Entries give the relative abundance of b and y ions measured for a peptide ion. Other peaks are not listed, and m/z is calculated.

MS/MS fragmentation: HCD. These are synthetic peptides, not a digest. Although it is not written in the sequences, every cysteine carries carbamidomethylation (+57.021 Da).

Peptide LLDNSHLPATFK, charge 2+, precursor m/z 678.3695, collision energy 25
147.11	24	y1
227.18	21	b2
294.18	27	y2
342.20	11	b3
395.23	13	y3
407.23	4	y7²⁺
450.75	4	y8²⁺
456.25	5	b4
466.27	4	y4
507.77	30	y9²⁺
531.78	2	b10²⁺
543.28	9	b5
563.32	100	y5
565.29	92	y10²⁺
605.32	1	b11²⁺
621.83	49	y11²⁺
676.40	31	y6
680.34	24	b6
793.42	51	b7
813.46	21	y7
890.47	1	b8
900.49	12	y8
961.51	6	b9
1014.54	7	y9
1062.56	8	b10
1129.56	26	y10
1209.63	8	b11
1242.65	1	y11

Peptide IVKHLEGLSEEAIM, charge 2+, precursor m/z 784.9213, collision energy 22
150.06	3	y1
213.16	2	b2
263.14	9	y2
334.18	2	y3
463.22	2	y4
553.81	2	b10²⁺
591.40	3	b5
618.34	11	b11²⁺
653.85	86	b12²⁺
678.85	2	y12²⁺
679.30	2	y6
710.40	100	b13²⁺
720.44	4	b6
777.46	1	b7
849.40	1	y8
890.55	7	b8
977.58	1	b9
978.44	1	y9
1106.62	2	b10
1228.59	1	y11
1235.66	3	b11
1306.70	12	b12

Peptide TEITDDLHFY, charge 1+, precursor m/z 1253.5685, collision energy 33
231.10	51	b2
329.15	18	y2
344.18	31	b3
466.21	100	y3
560.26	9	b5
579.29	14	y4
675.28	63	b6
694.32	13	y5
788.37	31	b7
910.39	12	y7
925.43	71	b8
1072.49	37	b9

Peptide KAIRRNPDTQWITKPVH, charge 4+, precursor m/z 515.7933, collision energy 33
156.08	81	y1
240.65	1	y4²⁺
255.15	8	y2
291.17	7	y5²⁺
313.22	2	b3
347.72	3	y6²⁺
351.54	2	b9³⁺
352.20	83	y3
370.24	3	b6²⁺
394.22	4	b10³⁺
440.76	2	y7²⁺
456.25	6	b11³⁺
476.28	35	b8²⁺
480.29	12	y4
504.78	4	y8²⁺
526.80	13	b9²⁺
527.63	2	b13³⁺
581.34	40	y5
590.83	100	b10²⁺
602.68	3	b15³⁺
635.70	3	b16³⁺
683.87	52	b11²⁺
694.42	8	y6
740.41	10	b12²⁺
790.94	5	b13²⁺
854.98	5	b14²⁺
880.50	2	y7

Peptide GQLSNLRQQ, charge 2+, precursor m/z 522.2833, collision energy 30
147.08	50	y1
186.09	21	b2
275.14	6	y2
299.17	8	b3
373.20	4	y6²⁺
386.20	3	b4
429.74	3	y7²⁺
431.24	29	y3
449.25	4	b8²⁺
544.32	21	y4
613.33	4	b6
658.36	31	y5
745.40	100	y6
769.43	8	b7
858.48	5	y7
897.49	9	b8